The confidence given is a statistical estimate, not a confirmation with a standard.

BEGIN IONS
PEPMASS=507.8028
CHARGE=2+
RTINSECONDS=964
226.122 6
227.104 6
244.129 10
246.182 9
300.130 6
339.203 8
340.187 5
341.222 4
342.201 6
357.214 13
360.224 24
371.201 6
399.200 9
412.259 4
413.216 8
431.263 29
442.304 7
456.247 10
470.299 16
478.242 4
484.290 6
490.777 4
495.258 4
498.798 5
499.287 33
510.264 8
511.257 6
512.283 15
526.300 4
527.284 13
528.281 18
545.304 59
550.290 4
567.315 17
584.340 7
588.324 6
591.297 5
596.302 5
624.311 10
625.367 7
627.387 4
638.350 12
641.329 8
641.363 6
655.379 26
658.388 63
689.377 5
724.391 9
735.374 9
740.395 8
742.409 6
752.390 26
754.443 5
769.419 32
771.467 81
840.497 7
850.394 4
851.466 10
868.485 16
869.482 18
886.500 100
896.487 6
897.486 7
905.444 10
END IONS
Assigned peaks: y2 +VK (246.182), y3 +N (360.224), y4 +A (431.263), y5 +N (545.304), y6 +L (658.388), y7 +L (771.467), y8 +D (886.500), b2 +KD (244.129), b3 +L (357.214), b4 +L (470.299), b5 +N (584.340), b6 +A (655.379), b7 +N (769.419), b8 +V (868.485), y5-NH3 (528.281), y6-NH3 (641.363), y7-NH3 (754.443), y8-NH3 (869.482), b2-H2O (226.122), b2-NH3 (227.104), b3-H2O (339.203), b3-NH3 (340.187), b5-NH3 (567.315), b6-NH3 (638.350), b7-NH3 (752.390), b8-NH3 (851.466), a4 (442.304), a6 (627.387), a8 (840.497), precursor-H2O^2+ (498.798), precursor-NH3^2+ (499.287), int. NAN (300.130), int. DLL (342.201), int. NANV (399.200), int. LLNA (412.259), int. LNAN (413.216), int. DLLN (456.247)
Peptide matches:
#1 KDLLNANVK | 0.99
Modifications: none
Bonds covered: 8 of 8
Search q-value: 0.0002
Residues whose order the peaks leave open: none

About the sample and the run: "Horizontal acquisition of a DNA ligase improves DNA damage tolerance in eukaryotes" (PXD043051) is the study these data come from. The origin of the sample is Adineta vaga. Sample details: material: whole animal soluble protein extract. The proteins were cleaved with trypsin. The mass spectrometer was timsTOF Pro.